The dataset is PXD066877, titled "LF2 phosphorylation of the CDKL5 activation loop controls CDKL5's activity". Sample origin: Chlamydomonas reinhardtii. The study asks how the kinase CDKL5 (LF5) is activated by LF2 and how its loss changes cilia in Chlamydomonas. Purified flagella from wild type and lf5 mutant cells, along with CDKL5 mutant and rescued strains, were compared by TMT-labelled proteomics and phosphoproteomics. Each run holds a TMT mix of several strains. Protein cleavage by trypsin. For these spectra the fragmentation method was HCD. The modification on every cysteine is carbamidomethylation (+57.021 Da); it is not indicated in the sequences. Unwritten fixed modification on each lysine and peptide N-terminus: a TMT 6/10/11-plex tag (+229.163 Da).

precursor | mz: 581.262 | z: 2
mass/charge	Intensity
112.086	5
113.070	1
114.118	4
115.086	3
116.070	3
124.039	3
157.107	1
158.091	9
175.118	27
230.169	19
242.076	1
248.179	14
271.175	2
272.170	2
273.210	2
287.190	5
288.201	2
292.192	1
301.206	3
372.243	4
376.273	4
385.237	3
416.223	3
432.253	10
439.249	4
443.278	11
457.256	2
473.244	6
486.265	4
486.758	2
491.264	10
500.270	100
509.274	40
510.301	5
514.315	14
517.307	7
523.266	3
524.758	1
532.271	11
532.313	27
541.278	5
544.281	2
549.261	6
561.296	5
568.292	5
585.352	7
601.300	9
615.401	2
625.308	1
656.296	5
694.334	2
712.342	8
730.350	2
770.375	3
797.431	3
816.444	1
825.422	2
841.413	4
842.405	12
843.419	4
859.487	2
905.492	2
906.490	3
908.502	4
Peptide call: GM(ox)S(ph)EGSLR [secure]
PTMs: oxidation on M2 and phosphorylation on S3
Molecular formula: C40[13C]4H78N12[15N]O19PS
Explained intensity: 21%
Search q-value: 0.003
Organism: Chlamydomonas reinhardtii
Order not shown by the fragments: M2-S3, G5-S6
Peak labels: R-NH3 immonium at 112.086, y1-H2O at 157.107, y1-NH3 at 158.091, y1 at 175.118, tag ion at 230.169, y2-NH3 at 271.175, b1 at 287.190, y2 at 288.201, y4 at 432.253, parent-H3PO4++ at 532.271, parent-CH4SO++ at 549.261, y5 at 561.296